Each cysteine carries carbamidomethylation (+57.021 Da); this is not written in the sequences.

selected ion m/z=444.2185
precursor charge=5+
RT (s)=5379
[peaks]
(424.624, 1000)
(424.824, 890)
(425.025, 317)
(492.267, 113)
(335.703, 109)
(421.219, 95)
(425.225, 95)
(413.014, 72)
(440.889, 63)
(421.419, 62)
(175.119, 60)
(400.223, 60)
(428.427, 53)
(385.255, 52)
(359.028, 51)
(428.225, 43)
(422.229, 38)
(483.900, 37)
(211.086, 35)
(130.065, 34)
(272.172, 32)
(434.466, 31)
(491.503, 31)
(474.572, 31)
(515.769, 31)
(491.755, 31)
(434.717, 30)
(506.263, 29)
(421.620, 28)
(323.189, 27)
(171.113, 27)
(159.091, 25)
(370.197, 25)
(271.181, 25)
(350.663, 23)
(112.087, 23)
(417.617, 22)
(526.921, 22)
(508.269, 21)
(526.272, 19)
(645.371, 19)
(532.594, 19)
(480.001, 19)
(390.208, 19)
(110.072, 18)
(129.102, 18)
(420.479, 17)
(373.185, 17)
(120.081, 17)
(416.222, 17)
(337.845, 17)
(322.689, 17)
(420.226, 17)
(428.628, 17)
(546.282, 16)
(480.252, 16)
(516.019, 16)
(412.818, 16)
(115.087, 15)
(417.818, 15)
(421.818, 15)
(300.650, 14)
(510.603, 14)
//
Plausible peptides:
#1 RSES(ph)WARPRPDEERPLR	80%
#2 RS(ph)ESWARPRPDEERPLR	15%
Positional isomers that this scan does not fully resolve.
Source protein: RAS protein activator like-3 (RASAL3, Q86YV0); Location: 793-809; Species: Homo sapiens; Observed mass: 2216.056 Da
Assignments for the leading candidate: y1 (175.119), y3 (385.255), y4 2+ (271.181), y5 2+ (335.703), y6 2+ (400.223), y8 2+ (506.263), y8 3+ (337.845), y10 3+ (422.229), b3 (373.185), precursor-H3PO4 5+ (424.624), immonium R-NH3 (112.087), immonium W (159.091), precursor-H3PO4 5+ 13C (424.824), precursor-H3PO4 5+ 13C2 (425.025), precursor-H3PO4 5+ 13C3 (425.225)

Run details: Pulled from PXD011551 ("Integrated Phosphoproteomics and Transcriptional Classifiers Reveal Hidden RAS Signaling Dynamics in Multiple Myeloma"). Organism: Homo sapiens. Conditions of this sample: health: multiple myeloma; strain: AMO-1; extract: phosphopeptide enrichment (Fe3+-IMAC). Digested with trypsin. MS/MS on Q Exactive Plus, fragmentation by HCD.